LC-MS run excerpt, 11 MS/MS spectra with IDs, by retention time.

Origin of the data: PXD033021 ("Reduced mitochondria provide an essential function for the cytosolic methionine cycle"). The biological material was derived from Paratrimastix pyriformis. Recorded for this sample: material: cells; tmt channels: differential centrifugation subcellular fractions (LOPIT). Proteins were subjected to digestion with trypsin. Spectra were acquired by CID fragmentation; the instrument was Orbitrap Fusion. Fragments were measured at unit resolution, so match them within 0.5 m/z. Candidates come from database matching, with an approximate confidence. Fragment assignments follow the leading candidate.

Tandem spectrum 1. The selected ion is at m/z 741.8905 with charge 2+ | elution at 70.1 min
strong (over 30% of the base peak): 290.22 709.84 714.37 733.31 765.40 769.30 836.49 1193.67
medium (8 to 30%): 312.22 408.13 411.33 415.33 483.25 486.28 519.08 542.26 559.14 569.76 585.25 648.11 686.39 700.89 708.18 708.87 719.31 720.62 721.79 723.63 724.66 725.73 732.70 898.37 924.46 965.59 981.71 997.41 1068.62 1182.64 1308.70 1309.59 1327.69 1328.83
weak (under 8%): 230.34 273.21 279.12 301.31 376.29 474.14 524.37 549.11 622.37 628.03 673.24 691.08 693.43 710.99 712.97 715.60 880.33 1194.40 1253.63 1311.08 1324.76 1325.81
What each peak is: {"y2 +DR": 290.22, "y5 +GPD": 559.14, "y7 +PL": 769.30, "y8 +E": 898.37, "y9 +V": 997.41, "y10 +A": 1068.62, "y11 +N": 1182.64, "b1 +(tmt)-A": 301.31, "b2 +N": 415.33, "b3 +A": 486.28, "b4 +V": 585.25, "b5 +E": 714.37, "b7 +PL": 924.46, "b8 +G": 981.71, "b10 +PD": 1193.67, "b11 +D": 1308.70, "y5-NH3": 542.26, "y7-H2O²⁺": 376.29, "y8-H2O": 880.33, "a5": 686.39, "parent-H2O²⁺": 733.31, "b11 13C": 1309.59}
Candidates:
* (tmt)-ANAVEPLGPDDR, 0.99
Modifications: a TMT 6/10/11-plex tag on the N-terminus | Molecular formula: C60[13C]4H104N17[15N]O22 | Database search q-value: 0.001 | Residues the ladder does not order: P6-L7, P9-D10

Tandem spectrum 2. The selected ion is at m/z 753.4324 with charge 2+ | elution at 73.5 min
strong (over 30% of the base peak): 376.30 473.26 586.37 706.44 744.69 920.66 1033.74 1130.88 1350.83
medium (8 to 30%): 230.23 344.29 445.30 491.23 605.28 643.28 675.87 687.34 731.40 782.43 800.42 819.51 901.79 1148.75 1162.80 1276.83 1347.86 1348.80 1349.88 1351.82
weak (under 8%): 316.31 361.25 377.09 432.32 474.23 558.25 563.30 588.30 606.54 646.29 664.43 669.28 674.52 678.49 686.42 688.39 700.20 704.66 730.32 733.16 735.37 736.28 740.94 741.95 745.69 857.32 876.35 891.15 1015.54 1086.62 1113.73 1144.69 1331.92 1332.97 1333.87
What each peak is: {"y1 +K(tmt)": 376.30, "y2 +D": 491.23, "y3 +N": 605.28, "y4 +T": 706.44, "y5 +I": 819.51, "y6 +T": 920.66, "y7 +I": 1033.74, "y8 +Q(deam)": 1162.80, "b1 +(tmt)-N": 344.29, "b2 +Q(deam)": 473.26, "b3 +I": 586.37, "b4 +T": 687.34, "b5 +I": 800.42, "b6 +T": 901.79, "b8 +ND": 1130.88, "y3-NH3": 588.30, "y8-H2O": 1144.69, "b4-H2O": 669.28, "b5-H2O": 782.43, "b8-NH3": 1113.73, "a1": 316.31, "a2": 445.30, "a3": 558.25, "parent-H2O²⁺": 744.69}
Candidates:
* (tmt)-NQ(deam)ITITNDK(tmt), 0.95
* (tmt)-N(deam)QITITNDK(tmt), 0.05
The site of the modification is ambiguous.
Modifications: a TMT 6/10/11-plex tag on the N-terminus, deamidation on Q2 and a TMT 6/10/11-plex tag on K9 | Molecular formula: C59[13C]8H114N14[15N]2O22 | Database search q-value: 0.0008 | Residues the ladder does not order: none

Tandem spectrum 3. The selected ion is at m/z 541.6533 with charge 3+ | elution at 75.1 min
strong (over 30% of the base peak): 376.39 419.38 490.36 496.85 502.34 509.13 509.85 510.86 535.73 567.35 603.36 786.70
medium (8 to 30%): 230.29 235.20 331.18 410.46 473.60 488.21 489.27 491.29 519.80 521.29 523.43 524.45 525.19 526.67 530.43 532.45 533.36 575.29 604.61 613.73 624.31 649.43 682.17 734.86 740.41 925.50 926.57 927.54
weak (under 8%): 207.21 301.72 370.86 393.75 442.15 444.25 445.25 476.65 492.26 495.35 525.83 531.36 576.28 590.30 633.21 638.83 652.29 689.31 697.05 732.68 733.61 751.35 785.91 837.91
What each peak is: {"y1 +K(tmt)": 376.39, "y2 +N": 490.36, "y3 +L": 603.36, "y4 +H": 740.41, "y4²⁺": 370.86, "y5²⁺ +P": 419.38, "y7²⁺ +PN": 525.19, "y8²⁺ +M": 590.30, "b1 +(tmt)-T": 331.18, "b2 +I": 444.25, "b3 +M": 575.29, "b5²⁺ +PN": 393.75, "b6²⁺ +P": 442.15, "b7²⁺ +H": 510.86, "b8²⁺ +L": 567.35, "b9²⁺ +N": 624.31, "parent-H2O³⁺": 535.73, "y2 13C": 491.29, "b3 13C": 576.28}
Candidates:
* (tmt)-TIMPNPHLNK(tmt), 0.99
Modifications: a TMT 6/10/11-plex tag on the N-terminus and a TMT 6/10/11-plex tag on K10 | Molecular formula: C67[13C]8H125N17[15N]2O18S | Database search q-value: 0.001 | Residues the ladder does not order: P4-N5

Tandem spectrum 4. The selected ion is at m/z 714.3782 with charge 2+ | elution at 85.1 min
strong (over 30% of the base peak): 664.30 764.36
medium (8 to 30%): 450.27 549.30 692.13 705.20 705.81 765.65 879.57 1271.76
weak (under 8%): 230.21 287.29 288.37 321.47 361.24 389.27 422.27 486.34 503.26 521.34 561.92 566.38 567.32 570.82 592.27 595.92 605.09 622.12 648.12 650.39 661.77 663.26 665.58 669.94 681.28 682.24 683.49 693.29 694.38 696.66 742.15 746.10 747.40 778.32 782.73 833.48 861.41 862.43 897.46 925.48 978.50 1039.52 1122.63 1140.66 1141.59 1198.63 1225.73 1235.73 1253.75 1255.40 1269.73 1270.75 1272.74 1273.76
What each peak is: {"y3 +TLR": 389.27, "y4 +N": 503.26, "y5 +F": 650.39, "y6 +N": 764.36, "y7 +N(deam)": 879.57, "y8 +V": 978.50, "b1 +(tmt)-G": 287.29, "b2 +Y": 450.27, "b3 +V": 549.30, "b4 +N(deam)": 664.30, "b5 +N": 778.32, "b6 +F": 925.48, "b7 +N": 1039.52, "b8 +T": 1140.66, "b9 +L": 1253.75, "y4-NH3": 486.34, "y6-NH3": 747.40, "y7-H2O": 861.41, "b8-H2O": 1122.63, "b9-H2O": 1235.73, "a2": 422.27, "a3": 521.34, "parent-H2O²⁺": 705.20}
Candidates:
* (tmt)-GYVN(deam)NFNTLR, 0.98
Modifications: a TMT 6/10/11-plex tag on the N-terminus and deamidation on N4 | Molecular formula: C61[13C]4H99N16[15N]O19 | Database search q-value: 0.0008 | Residues the ladder does not order: none

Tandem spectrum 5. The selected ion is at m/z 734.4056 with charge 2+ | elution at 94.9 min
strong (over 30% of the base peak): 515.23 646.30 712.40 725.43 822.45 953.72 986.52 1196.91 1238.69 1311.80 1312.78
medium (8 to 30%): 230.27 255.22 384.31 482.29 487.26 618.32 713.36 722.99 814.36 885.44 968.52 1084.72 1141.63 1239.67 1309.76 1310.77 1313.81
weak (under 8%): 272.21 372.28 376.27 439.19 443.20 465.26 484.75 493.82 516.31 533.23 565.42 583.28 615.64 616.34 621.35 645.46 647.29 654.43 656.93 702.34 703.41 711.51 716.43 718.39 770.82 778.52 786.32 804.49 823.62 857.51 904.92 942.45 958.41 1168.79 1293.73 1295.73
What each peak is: {"y2 +PR": 272.21, "y4 +PL": 482.29, "y5 +T": 583.28, "y6 +A": 654.43, "y8 +PA": 822.45, "y9 +M": 953.72, "y10 +M": 1084.72, "y11 +G": 1141.63, "b2 +(tmt)-PG": 384.31, "b3 +M": 515.23, "b4 +M": 646.30, "b6 +PA": 814.36, "b7 +A": 885.44, "b8 +T": 986.52, "b11 +PLP": 1293.73, "y2-NH3": 255.22, "y4-NH3": 465.26, "y5-H2O": 565.42, "y8-H2O": 804.49, "b8-H2O": 968.52, "a3": 487.26, "a4": 618.32, "a7": 857.51, "b3 13C": 516.31, "b4 13C": 647.29, "y8 13C": 823.62}
Candidates:
* (tmt)-PGMMPAATPLPR, 0.99
Modifications: a TMT 6/10/11-plex tag on the N-terminus | Molecular formula: C62[13C]4H111N16[15N]O16S2 | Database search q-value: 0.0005 | Residues the ladder does not order: P5-A6, P9-L10

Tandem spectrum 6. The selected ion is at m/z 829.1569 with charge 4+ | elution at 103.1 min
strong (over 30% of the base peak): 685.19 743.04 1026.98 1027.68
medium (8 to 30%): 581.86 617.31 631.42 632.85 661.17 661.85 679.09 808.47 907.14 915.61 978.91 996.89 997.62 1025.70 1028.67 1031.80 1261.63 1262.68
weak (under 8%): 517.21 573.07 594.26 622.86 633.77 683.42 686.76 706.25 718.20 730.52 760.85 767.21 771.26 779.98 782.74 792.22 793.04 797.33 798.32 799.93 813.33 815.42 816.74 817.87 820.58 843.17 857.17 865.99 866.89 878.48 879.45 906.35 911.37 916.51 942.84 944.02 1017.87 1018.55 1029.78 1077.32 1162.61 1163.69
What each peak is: {"y6": 683.42, "y8 +PM": 911.37, "y12²⁺": 632.85, "y13²⁺ +G": 661.17, "y14²⁺ +Y": 743.04, "y17²⁺ +ATV": 878.48, "y19²⁺ +AE": 978.91, "y20²⁺ +P": 1026.98, "y20³⁺": 685.19, "b6": 617.31, "b10": 1162.61, "b10²⁺": 581.86, "b11 +V": 1261.63, "b11²⁺": 631.42, "b15²⁺": 815.42, "b16²⁺ +T": 865.99, "b17²⁺ +V": 915.61, "b18²⁺ +Y": 996.89, "b19²⁺ +G": 1025.70, "b10 13C": 1163.69, "b11 13C": 1262.68}
Candidates:
* VLHAPVDWDEVPAEATVYGPGAQPMTHAQAR, 0.99
Modifications: none | Molecular formula: C147H221N41O45S | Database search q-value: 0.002 | Residues the ladder does not order: V1-V6, D7-E10, A13-E14, P20-Q23, P24-M25, T26-R31

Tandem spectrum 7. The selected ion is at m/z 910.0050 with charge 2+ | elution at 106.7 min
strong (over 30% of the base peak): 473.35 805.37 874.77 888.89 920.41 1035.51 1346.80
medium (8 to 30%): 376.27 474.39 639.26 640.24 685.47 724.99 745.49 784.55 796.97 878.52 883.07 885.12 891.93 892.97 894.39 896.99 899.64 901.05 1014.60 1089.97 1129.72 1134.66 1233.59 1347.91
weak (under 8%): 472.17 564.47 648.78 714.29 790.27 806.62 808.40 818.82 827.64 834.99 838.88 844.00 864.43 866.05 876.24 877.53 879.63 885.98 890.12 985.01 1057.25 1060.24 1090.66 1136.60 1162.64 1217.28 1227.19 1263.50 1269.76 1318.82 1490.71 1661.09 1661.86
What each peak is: {"y1 +K(tmt)": 376.27, "y2 +P": 473.35, "y4 +VI": 685.47, "y5 +V": 784.55, "y6 +D": 899.64, "y7 +N(deam)": 1014.60, "y8 +D": 1129.72, "b3 +(tmt)-AGN": 472.17, "b6 +FAD": 805.37, "b7 +N(deam)": 920.41, "b8 +D": 1035.51, "b9 +V": 1134.66, "b10 +V": 1233.59, "b11 +I": 1346.80, "parent-H2O²⁺": 901.05, "y2 13C": 474.39, "b11 13C": 1347.91}
Candidates:
* (tmt)-AGNFADN(deam)DVVIPK(tmt), 0.99
Modifications: a TMT 6/10/11-plex tag on the N-terminus, deamidation on N7 and a TMT 6/10/11-plex tag on K13 | Molecular formula: C76[13C]8H133N17[15N]2O25 | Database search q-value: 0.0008 | Residues the ladder does not order: A1-N3, F4-A5

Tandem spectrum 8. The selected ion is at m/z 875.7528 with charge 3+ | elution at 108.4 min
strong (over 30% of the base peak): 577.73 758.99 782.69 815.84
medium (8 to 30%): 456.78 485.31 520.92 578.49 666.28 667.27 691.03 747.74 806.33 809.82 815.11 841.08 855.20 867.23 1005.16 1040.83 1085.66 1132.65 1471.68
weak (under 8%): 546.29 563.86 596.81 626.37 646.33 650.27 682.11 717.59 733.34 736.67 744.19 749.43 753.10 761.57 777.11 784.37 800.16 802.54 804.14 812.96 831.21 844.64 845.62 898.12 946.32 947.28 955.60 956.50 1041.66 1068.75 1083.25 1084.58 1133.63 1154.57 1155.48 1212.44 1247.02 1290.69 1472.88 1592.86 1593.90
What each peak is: {"y5": 546.29, "y10": 1132.65, "y13 +PEL": 1471.68, "y13²⁺": 736.67, "b4": 646.33, "b6²⁺ +HE": 456.78, "b7²⁺ +G": 485.31, "b8²⁺ +A": 520.92, "b9 +N": 1154.57, "b9²⁺": 577.73, "b10²⁺ +P": 626.37, "b11²⁺ +E": 691.03, "b12²⁺ +L": 747.74, "b14²⁺ +WD": 898.12, "b15²⁺ +D": 955.60, "b16²⁺ +V": 1005.16, "b19³⁺ +AGH": 758.99, "b20³⁺ +A": 782.69, "b21³⁺ +V": 815.84, "b17²⁺ or b8": 1040.83, "y10 13C": 1133.63, "b9 13C": 1155.48}
Candidates:
* (tmt)-DTVTHEGANPELWDDVAGHAVY, 0.99
Modifications: a TMT 6/10/11-plex tag on the N-terminus | Molecular formula: C113[13C]4H170N29[15N]O39 | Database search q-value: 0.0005 | Residues the ladder does not order: D1-T4, H5-E6, W13-D14, G18-H19

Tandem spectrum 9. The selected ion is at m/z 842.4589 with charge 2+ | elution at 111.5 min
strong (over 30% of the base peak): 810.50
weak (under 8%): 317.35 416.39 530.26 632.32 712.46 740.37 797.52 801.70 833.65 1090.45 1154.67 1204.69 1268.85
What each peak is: {"y9": 1154.67, "b1 +(tmt)-S": 317.35, "b2 +V": 416.39, "b3 +N": 530.26, "parent-H2O²⁺": 833.65}
Candidates:
* (tmt)-SVNPIM(ox)TQFFVR, 0.90
Modifications: a TMT 6/10/11-plex tag on the N-terminus and oxidation on M6 | Molecular formula: C74[13C]4H123N18[15N]O20S | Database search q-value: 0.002 | Residues the ladder does not order: P4-R12

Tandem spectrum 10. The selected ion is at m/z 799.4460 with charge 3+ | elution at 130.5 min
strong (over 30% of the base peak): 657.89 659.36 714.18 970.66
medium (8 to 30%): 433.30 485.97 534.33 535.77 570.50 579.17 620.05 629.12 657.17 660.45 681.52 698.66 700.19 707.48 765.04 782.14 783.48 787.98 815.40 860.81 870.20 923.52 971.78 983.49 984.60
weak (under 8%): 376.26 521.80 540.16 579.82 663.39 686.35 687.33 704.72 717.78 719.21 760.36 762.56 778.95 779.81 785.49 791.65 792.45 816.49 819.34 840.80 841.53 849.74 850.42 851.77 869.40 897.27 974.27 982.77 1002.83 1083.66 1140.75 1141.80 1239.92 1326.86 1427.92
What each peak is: {"y1 +K(tmt)": 376.26, "y4 +PGE": 659.36, "y5 +T": 760.36, "y7 +PL": 970.66, "y7²⁺": 485.97, "y8 +L": 1083.66, "y9 +G": 1140.75, "y10 +V": 1239.92, "y11 +S": 1326.86, "b6²⁺": 535.77, "b7²⁺ +S": 579.17, "b8²⁺ +V": 629.12, "b9²⁺ +G": 657.17, "b10²⁺ +L": 714.18, "b11²⁺ +P": 762.56, "b13²⁺ +LT": 869.40, "b13-H2O²⁺": 860.81, "y4 13C": 660.45, "y7 13C": 971.78, "y9 13C": 1141.80}
Candidates:
* (tmt)-FLPC(cam)WHSVGLPLTPGEK(tmt), 0.98
Modifications: a TMT 6/10/11-plex tag on the N-terminus, carbamidomethylation on C4 and a TMT 6/10/11-plex tag on K17 | Molecular formula: C107[13C]8H176N24[15N]2O27S | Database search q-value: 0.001 | Residues the ladder does not order: F1-H6, P14-E16

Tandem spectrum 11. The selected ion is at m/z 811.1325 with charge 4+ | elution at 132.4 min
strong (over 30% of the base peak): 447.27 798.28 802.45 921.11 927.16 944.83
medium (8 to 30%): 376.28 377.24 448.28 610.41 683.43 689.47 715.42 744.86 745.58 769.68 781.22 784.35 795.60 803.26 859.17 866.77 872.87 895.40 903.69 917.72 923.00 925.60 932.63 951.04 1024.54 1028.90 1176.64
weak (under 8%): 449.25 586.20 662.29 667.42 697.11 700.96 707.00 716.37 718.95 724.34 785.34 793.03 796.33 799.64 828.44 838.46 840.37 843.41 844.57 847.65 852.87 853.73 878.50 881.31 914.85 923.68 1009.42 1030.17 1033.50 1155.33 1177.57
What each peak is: {"y1 +K(tmt)": 376.28, "y2 +A": 447.27, "y3 +Y": 610.41, "y4 +G": 667.42, "y5 +G": 724.34, "y7 +GG": 838.46, "y9 +GN": 1009.42, "y15²⁺": 852.87, "y16²⁺ +T": 903.69, "y18²⁺ +FL": 1033.50, "b4": 715.42, "b5 +S": 802.45, "b9": 1176.64, "b15²⁺": 925.60, "y17-H2O²⁺": 951.04, "y18-H2O²⁺": 1024.54, "b5-H2O": 784.35, "y1 13C": 377.24, "y2 13C": 448.28, "b4 13C": 716.37, "b5 13C": 803.26, "b9 13C": 1177.57}
Candidates:
* (tmt)-DQIESMGGEFLTVNVTEDGNGGGGYAK(tmt) with a calcium ion in place of two protons (+37.947 Da); the site is not settled, 0.90